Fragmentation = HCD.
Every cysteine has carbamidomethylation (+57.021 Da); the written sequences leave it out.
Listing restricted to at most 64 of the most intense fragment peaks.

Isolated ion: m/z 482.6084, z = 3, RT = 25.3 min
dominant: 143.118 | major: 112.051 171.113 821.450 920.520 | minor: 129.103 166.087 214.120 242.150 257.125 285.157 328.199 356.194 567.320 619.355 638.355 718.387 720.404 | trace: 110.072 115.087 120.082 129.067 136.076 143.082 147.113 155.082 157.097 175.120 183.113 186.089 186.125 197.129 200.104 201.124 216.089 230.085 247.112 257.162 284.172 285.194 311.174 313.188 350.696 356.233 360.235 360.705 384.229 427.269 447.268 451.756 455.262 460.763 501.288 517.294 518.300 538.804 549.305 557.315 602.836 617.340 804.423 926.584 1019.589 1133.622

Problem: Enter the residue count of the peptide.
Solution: Its length is 16 residues.

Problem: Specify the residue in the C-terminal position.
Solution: Arginine, written R.

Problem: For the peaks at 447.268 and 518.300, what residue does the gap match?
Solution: That is a gap of 71.032, so it matches alanine (A) (residue mass 71.037).

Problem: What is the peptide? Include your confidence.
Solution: AVAAGGVVTTTASGKR
Estimated confidence: 99%

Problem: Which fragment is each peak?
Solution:
  115.087 int AA-CO
  129.067 int AG
  129.103 int GV-CO
  143.082 int AA
  143.118 a2
  157.097 int GV
  171.113 b2
  175.120 y1
  183.113 int VT-H2O
  186.089 int AGG
  186.125 int GK
  200.104 int AAG
  201.124 int VT
  214.120 int GGV
  242.150 b3
  257.125 int AAGG
  285.157 int AGGV
  285.194 a4
  313.188 b4
  360.235 y3
  360.705 y7++
  447.268 y4
  451.756 y9-H2O++
  460.763 y9++
  518.300 y5
  538.804 y11++
  567.320 y12++
  602.836 y13++
  619.355 y6
  638.355 y14++
  720.404 y7
  804.423 y8-NH3
  821.450 y8
  920.520 y9
  1019.589 y10
  1133.622 y12

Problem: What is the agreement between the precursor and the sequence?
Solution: theoretical_mz=482.6072; error=+2.5 ppm.

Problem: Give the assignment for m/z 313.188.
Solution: It is b4 at m/z 313.188: the first 4 residues (AVAA), charge 1+.